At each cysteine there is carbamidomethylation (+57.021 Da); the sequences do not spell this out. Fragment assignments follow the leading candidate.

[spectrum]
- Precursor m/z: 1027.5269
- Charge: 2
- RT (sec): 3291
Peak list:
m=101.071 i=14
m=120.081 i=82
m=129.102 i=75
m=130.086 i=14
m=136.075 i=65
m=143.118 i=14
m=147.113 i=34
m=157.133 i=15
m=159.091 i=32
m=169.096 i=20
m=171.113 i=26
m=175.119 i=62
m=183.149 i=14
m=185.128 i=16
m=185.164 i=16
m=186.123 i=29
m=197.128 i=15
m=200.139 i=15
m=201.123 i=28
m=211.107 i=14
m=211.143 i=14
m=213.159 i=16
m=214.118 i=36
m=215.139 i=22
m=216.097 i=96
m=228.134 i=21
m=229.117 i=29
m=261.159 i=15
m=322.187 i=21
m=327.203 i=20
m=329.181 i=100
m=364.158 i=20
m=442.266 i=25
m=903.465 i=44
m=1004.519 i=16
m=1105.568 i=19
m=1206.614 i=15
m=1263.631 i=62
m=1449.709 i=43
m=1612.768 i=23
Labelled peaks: 175.119 is y1 | 322.187 is y2 | 903.465 is y8 | 1004.519 is y9 | 1105.568 is y10 | 1206.614 is y11 | 1263.631 is y12 | 1449.709 is y13 | 1612.768 is y14 | 216.097 is b2 | 329.181 is b3 | 442.266 is b4 | 143.118 is internal GL-CO | 171.113 is internal GL | 200.139 is internal NL-CO | 228.134 is internal NL | 120.081 is imm. F | 136.075 is imm. Y | 159.091 is imm. W
Top hit: TNLLYWGTTTPNAGLEFR - 0.99
Elemental formula: C94H140N24O28; Theoretical neutral mass: 2053.0269 Da; Intensity explained: 62%

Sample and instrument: Enzymatic digestion was performed using trypsin. The instrument was Q Exactive HF.